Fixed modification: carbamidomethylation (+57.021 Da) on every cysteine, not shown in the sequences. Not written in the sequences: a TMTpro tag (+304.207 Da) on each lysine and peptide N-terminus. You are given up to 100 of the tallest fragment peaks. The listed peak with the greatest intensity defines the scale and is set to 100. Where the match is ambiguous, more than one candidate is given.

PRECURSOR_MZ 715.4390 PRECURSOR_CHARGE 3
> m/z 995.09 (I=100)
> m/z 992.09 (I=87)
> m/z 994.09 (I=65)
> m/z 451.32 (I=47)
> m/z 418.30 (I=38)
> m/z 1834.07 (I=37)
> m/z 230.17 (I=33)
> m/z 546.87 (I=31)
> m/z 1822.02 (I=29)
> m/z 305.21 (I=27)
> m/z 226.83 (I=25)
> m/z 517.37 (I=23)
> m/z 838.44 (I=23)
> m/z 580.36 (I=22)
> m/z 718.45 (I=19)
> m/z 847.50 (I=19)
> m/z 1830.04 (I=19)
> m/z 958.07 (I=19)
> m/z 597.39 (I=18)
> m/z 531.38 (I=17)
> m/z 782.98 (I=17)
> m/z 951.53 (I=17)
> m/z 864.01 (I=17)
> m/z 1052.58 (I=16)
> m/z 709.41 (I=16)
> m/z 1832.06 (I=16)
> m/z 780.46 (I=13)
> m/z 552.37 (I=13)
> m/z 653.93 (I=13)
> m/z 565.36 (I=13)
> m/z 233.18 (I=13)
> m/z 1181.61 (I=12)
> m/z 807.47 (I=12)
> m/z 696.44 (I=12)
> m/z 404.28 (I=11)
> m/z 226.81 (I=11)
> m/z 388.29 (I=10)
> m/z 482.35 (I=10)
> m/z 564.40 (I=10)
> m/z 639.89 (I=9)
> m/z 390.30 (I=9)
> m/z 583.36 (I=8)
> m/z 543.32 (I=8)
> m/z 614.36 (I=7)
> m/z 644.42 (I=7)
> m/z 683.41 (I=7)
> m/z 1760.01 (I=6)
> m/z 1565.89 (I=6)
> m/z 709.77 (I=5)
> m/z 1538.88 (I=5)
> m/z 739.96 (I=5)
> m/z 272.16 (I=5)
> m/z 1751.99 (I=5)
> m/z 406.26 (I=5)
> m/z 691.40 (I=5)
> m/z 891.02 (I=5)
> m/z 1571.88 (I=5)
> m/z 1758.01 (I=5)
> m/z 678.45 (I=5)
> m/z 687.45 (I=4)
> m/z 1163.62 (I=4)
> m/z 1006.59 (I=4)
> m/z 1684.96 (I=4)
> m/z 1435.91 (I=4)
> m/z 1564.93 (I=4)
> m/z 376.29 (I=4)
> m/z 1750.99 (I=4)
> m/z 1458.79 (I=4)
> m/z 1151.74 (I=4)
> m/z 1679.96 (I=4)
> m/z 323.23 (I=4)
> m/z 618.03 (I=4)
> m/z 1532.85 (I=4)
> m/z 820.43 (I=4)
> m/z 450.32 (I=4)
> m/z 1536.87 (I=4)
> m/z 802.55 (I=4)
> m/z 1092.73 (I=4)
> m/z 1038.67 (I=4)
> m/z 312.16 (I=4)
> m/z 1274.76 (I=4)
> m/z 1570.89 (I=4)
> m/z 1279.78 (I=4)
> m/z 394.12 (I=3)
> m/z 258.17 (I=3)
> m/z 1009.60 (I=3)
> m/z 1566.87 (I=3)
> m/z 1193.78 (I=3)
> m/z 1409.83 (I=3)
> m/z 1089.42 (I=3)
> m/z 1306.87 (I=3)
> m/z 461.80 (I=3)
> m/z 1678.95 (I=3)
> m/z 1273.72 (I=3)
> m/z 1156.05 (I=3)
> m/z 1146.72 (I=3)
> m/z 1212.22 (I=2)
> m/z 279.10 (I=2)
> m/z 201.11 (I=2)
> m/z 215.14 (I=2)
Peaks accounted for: 305.21 = tag ion; 390.30 = a1; 418.30 = b1; 451.32 = y1; 482.35 = b3^2; 531.38 = b2; 546.87 = b4^2; 580.36 = y2; 597.39 = b5^2; 653.93 = b6^2; 691.40 = y3-H2O; 709.41 = y3; 718.45 = b7^2; 782.98 = b8^2; 807.47 = y8^2; 820.43 = y4-H2O; 838.44 = y4; 847.50 = b9^2; 864.01 = y9^2; 951.53 = y5; 1052.58 = y6; 1092.73 = b4; 1163.62 = y7-H2O; 1181.61 = y7; 1193.78 = b5; 1306.87 = b6; 1435.91 = b7; 1564.93 = b8
Peptide: LLKETLEEEK 99%
Modifications: only the fixed ones | Calculated mass: 2143.2922 Da | Precursor mass error: +1.4 ppm | Matched intensity: 36% | Cleavages seen: 9 of 9 | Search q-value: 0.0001 | Observed mass: 2143.295 Da

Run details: Protease: trypsin. Data acquired on Orbitrap Fusion Lumos.